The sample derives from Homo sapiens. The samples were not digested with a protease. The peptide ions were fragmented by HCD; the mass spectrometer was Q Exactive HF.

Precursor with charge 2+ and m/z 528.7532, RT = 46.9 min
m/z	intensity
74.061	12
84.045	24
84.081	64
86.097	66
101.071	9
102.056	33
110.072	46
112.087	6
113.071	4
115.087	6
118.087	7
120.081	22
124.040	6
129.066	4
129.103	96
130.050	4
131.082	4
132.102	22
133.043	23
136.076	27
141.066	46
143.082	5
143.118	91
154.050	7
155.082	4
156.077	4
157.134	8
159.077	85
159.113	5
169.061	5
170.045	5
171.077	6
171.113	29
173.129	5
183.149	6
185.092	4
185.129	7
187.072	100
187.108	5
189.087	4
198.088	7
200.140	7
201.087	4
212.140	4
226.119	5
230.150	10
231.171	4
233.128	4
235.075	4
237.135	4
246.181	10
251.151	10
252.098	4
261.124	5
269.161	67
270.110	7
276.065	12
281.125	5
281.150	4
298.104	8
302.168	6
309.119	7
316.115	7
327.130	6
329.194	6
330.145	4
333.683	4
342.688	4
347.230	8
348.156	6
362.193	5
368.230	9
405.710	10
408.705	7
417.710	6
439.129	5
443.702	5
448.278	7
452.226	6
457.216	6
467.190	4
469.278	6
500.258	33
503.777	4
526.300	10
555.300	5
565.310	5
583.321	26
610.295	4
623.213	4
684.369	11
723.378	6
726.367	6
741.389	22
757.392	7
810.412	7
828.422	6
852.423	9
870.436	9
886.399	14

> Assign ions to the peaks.
y1+ 132.102 | y2+ 269.161 | y3+ 368.230 | y4+ 469.278 | y5+ 526.300 | y6+ 583.321 | y7+ 684.369 | y7++ 342.688 | y8+ 741.389 | y9+ 870.436 | b2+ 187.072 | b3+ 316.115 | y2-H2O+ 251.151 | y6-H2O+ 565.310 | y7-H2O++ 333.683 | y8-H2O+ 723.378 | y8-H2O++ 362.193 | y9-H2O+ 852.423 | b2-H2O+ 169.061 | b3-H2O+ 298.104 | a2+ 159.077 | Imm-T 74.061 | Imm-E-H2O 84.045 | Imm-L/I 86.097 | Imm-E 102.056 | Imm-H 110.072

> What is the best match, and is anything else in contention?
GEEGTGGTVHL
Confidence: 0.99